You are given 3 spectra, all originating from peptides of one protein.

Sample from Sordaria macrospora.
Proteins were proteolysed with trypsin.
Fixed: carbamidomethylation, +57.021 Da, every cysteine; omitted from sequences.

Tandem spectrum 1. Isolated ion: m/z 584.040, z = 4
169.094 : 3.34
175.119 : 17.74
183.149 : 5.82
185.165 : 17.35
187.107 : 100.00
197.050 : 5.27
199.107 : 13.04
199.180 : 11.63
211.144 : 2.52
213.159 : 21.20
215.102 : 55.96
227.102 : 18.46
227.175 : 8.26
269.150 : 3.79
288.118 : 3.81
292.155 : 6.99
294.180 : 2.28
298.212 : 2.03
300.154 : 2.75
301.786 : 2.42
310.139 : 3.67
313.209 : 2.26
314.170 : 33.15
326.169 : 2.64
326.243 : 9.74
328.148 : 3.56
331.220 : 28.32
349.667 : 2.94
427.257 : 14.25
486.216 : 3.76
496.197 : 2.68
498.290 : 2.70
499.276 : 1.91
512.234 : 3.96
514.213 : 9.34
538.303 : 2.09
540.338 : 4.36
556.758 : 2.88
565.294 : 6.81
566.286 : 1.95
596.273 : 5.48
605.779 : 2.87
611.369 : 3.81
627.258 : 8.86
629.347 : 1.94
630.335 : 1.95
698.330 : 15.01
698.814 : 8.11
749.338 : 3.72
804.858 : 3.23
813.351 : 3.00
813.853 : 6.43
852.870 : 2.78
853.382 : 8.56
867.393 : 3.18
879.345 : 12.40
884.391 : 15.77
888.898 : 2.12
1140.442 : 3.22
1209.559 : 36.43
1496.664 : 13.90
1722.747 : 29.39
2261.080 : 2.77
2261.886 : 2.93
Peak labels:
mz,ion
175.12,y1 +R
331.22,y2 +R
292.16,y4++ +HD
698.33,y5 +D
349.67,y5++
813.35,y6 +D
884.39,y7 +A
556.76,y9++ +LD
1209.56,y10 +P
1496.66,y13 +TGE
1722.75,y15 +PE
215.10,b2 +DV
314.17,b3 +V
427.26,b4 +I
540.34,b5 +L
611.37,b6 +A
313.21,y2-H2O
565.29,y4-H2O
566.29,y4-NH3
596.27,y10-H2O++
804.86,y14-NH3++
852.87,y15-H2O++
853.38,y15-NH3++
888.90,y16-NH3++
187.11,a2
183.15,PL-CO internal
185.17,VI-CO internal
199.11,PE-CO internal
199.18,IL-CO internal
211.14,PL internal
213.16,VI internal
227.10,PE internal
227.18,IL internal
288.12,ETG internal
298.21,ILA internal
300.15,LDA internal
310.14,PET-H2O internal
326.17,PLD internal
326.24,VIL internal
328.15,PET internal
512.23,PLDAD internal
514.21,PETGE internal
627.26,PLDADD internal
Plausible peptides: {"DVVILAPETGEPLDADDHDRR": 0.99}

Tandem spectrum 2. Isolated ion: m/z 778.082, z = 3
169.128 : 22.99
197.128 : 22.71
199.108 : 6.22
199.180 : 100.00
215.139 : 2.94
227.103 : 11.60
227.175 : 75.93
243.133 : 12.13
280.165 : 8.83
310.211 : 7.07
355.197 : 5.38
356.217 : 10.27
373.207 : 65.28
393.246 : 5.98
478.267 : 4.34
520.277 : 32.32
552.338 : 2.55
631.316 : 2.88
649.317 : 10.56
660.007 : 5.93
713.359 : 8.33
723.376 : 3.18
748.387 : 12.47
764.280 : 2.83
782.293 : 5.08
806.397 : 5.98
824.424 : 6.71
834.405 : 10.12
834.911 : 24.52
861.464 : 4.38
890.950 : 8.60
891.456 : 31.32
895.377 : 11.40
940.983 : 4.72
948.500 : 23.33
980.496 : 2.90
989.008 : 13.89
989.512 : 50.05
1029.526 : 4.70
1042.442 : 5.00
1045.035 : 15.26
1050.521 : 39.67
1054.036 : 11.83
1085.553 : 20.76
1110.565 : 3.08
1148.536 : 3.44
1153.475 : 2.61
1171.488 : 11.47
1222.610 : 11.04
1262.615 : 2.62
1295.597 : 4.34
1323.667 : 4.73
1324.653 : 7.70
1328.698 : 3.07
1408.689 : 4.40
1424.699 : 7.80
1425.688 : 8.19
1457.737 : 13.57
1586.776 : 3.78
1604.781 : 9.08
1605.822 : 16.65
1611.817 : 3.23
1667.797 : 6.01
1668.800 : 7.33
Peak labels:
mz,ion
373.21,y3 +PEK
520.28,y4 +F
649.32,y5 +E
748.39,y6 +V
861.46,y7 +I
948.50,y8 +S
1085.55,y9 +H
1222.61,y10 +H
1323.67,y11 +T
1424.70,y12 +T
1667.80,y14 +GW
834.41,y14++
890.95,y15++ +L
989.01,y17++ +PV
227.18,b2 +IL
356.22,b3 +E
552.34,b5 +PV
355.20,y3-H2O
631.32,y5-H2O
980.50,y17-NH3++
1045.04,y18-NH3++
199.18,a2
197.13,PV internal
199.11,EP-CO internal
215.14,LE-CO internal
227.10,EP internal
243.13,LE internal
310.21,PVL internal
1668.80,y14 isotope
Plausible peptides: {"ILEPVLGWTTHHSIVEFPEK": 0.99}

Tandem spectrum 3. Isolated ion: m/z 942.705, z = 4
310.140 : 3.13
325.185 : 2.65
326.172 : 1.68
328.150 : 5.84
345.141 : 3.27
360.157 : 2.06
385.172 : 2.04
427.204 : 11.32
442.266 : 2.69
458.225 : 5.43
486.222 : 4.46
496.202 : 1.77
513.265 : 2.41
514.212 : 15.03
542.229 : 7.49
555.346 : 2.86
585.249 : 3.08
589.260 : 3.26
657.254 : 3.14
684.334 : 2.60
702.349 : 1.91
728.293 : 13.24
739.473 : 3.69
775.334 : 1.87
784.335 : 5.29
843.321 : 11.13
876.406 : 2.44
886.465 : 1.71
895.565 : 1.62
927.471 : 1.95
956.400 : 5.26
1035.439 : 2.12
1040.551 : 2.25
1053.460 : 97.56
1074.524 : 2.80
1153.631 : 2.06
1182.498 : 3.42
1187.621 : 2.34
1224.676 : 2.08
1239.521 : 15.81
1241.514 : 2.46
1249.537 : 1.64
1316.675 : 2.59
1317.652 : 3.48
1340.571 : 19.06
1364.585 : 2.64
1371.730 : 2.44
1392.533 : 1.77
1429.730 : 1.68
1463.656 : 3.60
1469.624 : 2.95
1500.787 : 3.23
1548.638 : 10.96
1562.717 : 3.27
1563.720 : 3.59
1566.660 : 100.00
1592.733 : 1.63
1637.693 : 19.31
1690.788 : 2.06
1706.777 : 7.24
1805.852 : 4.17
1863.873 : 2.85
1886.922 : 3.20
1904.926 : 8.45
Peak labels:
mz,ion
427.20,y3 +HDR
542.23,y4 +D
657.25,y5 +D
728.29,y6 +A
843.32,y7 +D
956.40,y8 +L
1053.46,y9 +P
1182.50,y10 +E
1239.52,y11 +G
1340.57,y12 +T
1469.62,y13 +E
1566.66,y14 +P
1637.69,y15 +A
1863.87,y17 +IL
458.23,b4
589.26,b5 +M
702.35,b6 +L
1364.59,b12
1463.66,b13 +V
1706.78,b15 +KD
1805.85,b16 +V
1904.93,b17 +V
1035.44,y9-H2O
1548.64,y14-H2O
775.33,y14-NH3++
325.19,b3-H2O
326.17,b3-NH3
684.33,b6-H2O
1886.92,b17-H2O
310.14,PET-H2O internal
328.15,PET internal
345.14,TQD internal
360.16,DML internal
385.17,PETG internal
442.27,VKDV internal
514.21,PETGE internal
Plausible peptides: {"LTQDMLEFAEEGVKDVVILAPETGEPLDADDHDR": 0.99}

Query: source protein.
Xylosidase/arabinosidase (SMACR_06817, A0A8S8ZLJ4).

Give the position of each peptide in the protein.
LTQDMLEFAEEGVKDVVILAPETGEPLDADDHDR (192-225), DVVILAPETGEPLDADDHDRR (206-226), ILEPVLGWTTHHSIVEFPEK (270-289).

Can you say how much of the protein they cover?
Coverage 17% (55/333 residues).